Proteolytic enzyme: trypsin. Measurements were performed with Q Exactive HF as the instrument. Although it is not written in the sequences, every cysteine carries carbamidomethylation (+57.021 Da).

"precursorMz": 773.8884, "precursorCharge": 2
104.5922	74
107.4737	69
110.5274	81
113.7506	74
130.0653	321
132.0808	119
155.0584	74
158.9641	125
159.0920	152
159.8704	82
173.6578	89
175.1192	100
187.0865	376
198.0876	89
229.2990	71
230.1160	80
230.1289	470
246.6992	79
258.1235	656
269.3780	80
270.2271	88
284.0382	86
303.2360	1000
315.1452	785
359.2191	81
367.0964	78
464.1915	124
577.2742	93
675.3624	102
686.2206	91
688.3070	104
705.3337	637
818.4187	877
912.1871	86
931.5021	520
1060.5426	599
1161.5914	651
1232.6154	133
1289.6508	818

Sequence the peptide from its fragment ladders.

Precursor (2+) at m/z 773.8884: neutral mass 1545.762 Da.

y ladder (C-terminus first), start = water + proton (19.018):
y1 175.1192: +156.1014 = R
y3 464.1915: +289.0723 = a gap consistent with C(+57.02) + E
y4 577.2742: +113.0827 = L/I
y5 705.3337: +128.0595 = Q
y6 818.4187: +113.0850 = L/I
y7 931.5021: +113.0834 = L/I
y8 1060.5426: +129.0405 = E
y9 1161.5914: +101.0488 = T
y? 1289.6508: +128.0594 = a gap consistent with Q, or A + G
From the final y ion to the full peptide (MH+): 257.12 = a gap consistent with A + W, or E + K, or E + Q

b ladder, read from the N-terminal end, beginning with a proton (1.007):
b2 258.1235: +257.1162 = a gap consistent with A + W, or E + Q
b3 315.1452: +57.0217 = G

Joining the ladders at b 315.1452 and y 1161.5914: 71.04 = A

These steps get as far as [257.1162]GATELLQL[289.0723]R, leaving the gaps open. Mass does not tell L from I, so L stands for either.

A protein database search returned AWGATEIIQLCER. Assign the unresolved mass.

Gap 257.1162 -> AW (257.116)
Gap 289.0723 -> C[Carbamidomethyl]E (289.073)
The peptide's calculated mass is 1545.761 Da.

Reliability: confident
Assignments: 159.09 is immonium W, 175.12 is y1, 230.13 is a2, 258.12 is b2, 315.15 is b3, 464.19 is y3, 577.27 is y4, 688.31 is y5-NH3, 705.33 is y5, 818.42 is y6, 931.50 is y7, 1060.54 is y8, 1161.59 is y9, 1289.65 is y11